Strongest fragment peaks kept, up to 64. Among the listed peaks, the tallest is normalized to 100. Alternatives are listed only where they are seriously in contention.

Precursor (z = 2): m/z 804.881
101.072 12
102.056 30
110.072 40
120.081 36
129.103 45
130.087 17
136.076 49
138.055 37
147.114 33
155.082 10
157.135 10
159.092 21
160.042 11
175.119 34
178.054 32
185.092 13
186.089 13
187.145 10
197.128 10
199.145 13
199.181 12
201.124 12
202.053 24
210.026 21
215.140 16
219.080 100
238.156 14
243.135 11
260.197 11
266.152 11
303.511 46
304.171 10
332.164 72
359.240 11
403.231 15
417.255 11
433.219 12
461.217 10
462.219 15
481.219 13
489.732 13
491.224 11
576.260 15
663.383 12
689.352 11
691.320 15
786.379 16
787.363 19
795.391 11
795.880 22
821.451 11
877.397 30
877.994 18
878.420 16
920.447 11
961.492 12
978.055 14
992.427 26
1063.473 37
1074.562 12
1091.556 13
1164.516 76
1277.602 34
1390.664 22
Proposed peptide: AM[Oxidation]IITADWC[Carbamidomethyl]GDALR (confidence 99%)
Explained intensity: 37%
Precursor neutral mass: 1607.747 Da
Peak assignments:
* 175.119 = y1
* 359.240 = y3
* 691.320 = y6
* 877.397 = y7
* 992.427 = y8
* 1063.473 = y9
* 1164.516 = y10
* 1277.602 = y11
* 1390.664 = y12
* 219.080 = b2
* 332.164 = b3
* 155.082 = b2-CH4SO
* 304.171 = a3
* 795.880 = precursor-H2O²⁺
* 159.092 = Imm-W

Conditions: The specimen is from Cohnella sp. The sample: strain: 56 VKM B-36720; genome: JAZDQE000000000; material: culture supernatant (secretome); extract: in-gel tryptic digest. Protein digestion was performed with trypsin. The instrument was Q Exactive HF, and the fragmentation method was HCD.